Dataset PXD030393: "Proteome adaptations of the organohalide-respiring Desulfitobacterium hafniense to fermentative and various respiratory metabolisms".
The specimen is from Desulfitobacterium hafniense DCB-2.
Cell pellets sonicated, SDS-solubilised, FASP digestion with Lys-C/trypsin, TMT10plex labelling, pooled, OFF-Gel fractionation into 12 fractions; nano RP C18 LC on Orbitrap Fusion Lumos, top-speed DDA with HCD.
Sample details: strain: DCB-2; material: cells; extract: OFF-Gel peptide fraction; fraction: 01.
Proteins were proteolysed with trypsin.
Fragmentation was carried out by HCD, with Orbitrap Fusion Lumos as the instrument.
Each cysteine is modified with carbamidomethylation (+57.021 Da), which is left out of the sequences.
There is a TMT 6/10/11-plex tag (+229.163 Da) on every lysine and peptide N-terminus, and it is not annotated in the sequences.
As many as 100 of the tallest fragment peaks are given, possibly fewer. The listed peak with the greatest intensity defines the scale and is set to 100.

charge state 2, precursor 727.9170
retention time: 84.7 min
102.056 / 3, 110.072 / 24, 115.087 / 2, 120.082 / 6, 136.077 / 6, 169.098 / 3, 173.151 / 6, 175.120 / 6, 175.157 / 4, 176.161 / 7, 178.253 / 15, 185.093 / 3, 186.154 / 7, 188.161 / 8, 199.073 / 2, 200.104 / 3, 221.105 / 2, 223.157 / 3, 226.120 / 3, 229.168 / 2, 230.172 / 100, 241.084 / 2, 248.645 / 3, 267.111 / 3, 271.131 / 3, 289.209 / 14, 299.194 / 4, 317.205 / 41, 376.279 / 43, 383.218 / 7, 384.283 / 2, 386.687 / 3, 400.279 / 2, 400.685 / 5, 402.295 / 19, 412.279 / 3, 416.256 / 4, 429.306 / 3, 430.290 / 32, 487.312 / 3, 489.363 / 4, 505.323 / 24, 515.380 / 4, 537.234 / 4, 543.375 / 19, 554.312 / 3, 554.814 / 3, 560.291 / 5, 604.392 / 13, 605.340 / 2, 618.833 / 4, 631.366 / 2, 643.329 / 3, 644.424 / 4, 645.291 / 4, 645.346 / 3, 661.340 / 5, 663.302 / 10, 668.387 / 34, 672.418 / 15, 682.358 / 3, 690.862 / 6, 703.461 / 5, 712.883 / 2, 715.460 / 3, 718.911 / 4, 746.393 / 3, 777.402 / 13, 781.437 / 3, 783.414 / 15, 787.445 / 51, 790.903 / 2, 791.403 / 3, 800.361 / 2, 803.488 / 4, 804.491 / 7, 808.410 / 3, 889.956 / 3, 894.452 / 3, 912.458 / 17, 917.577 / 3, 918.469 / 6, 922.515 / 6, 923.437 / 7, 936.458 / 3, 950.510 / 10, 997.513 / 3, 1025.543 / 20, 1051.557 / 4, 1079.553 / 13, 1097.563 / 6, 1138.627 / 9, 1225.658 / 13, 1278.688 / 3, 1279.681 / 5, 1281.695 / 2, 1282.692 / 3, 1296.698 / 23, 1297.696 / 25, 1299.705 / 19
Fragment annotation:
230.172  whole tag
376.279  y1
317.205  b1
430.290  b2
505.323  y2
1025.543  y6
402.295  a2
543.375  b3
912.458  y5
783.414  y4
672.418  b4
289.209  a1
1079.553  b7
950.510  b6
1138.627  y7
136.077  immonium Y
922.515  a6
644.424  a4
515.380  a3
718.911  precursor-H2O++
1051.557  a7
412.279  b2-H2O
102.056  immonium E
487.312  y2-H2O
894.452  y5-H2O
Leading candidate: SLIEYDEK (prob. 65%) / SLIEYEDK (prob. 10%)
The peaks leave doubt about the order of one residue pair.
Measured neutral mass: 1453.819 Da